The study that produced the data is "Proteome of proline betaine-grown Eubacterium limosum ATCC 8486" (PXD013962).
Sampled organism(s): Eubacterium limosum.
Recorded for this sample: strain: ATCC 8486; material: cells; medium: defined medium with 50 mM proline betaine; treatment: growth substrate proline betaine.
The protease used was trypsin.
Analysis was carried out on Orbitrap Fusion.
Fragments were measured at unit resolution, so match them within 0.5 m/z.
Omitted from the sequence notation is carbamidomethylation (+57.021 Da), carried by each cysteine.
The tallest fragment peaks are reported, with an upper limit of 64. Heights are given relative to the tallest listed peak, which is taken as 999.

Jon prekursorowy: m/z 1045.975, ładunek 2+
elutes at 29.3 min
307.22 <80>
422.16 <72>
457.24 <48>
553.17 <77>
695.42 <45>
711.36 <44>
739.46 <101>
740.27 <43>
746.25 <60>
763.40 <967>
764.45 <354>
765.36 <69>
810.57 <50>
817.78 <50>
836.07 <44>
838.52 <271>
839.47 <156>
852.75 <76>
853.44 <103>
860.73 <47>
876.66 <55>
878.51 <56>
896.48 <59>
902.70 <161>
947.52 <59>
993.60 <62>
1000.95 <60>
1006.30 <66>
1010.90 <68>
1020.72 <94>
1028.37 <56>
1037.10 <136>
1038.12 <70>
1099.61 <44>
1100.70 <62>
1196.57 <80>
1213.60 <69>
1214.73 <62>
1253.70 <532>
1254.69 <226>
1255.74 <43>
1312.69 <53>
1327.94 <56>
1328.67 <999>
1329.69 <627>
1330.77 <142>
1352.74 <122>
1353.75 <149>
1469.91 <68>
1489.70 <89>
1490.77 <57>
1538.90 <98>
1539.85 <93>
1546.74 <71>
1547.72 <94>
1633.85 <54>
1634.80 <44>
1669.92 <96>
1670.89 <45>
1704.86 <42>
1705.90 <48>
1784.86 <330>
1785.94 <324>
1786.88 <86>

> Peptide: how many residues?
The peptide has 19 residues.

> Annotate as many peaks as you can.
{"307.22": "y(2)", "422.16": "y(3)", "553.17": "y(4)", "763.40": "y(6)", "878.51": "y(7)", "1253.70": "y(11)", "1352.74": "y(12)", "1489.70": "y(13)", "1546.74": "y(14)", "1633.85": "y(15)", "1704.86": "y(16)", "902.70": "y(17)++", "739.46": "b(7)", "838.52": "b(8)", "1099.61": "b(11)", "1213.60": "b(12)", "1328.67": "b(13)", "1538.90": "b(15)", "1669.92": "b(16)", "1784.86": "b(17)", "711.36": "a(7)", "810.57": "a(8)", "1037.10": "parent-H2O++", "740.27": "b(7) isotope", "764.45": "y(6) isotope", "839.47": "b(8) isotope", "1214.73": "b(12) isotope", "1254.69": "y(11) isotope", "1329.69": "b(13) isotope", "1490.77": "y(13) isotope", "1539.85": "b(15) isotope", "1634.80": "y(15) isotope", "1670.89": "b(16) isotope", "1705.90": "y(16) isotope", "1785.94": "b(17) isotope"}

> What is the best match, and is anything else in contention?
TWVASGHVGGFNDPLMDCK - confident

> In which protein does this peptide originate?
Glycine--tRNA ligase (glyQS, A0AAC9QTM0), residues 74 to 92.

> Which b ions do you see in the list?
b7, b8, b11, b12, b13, b15, b16 and b17.

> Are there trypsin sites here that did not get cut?
None present.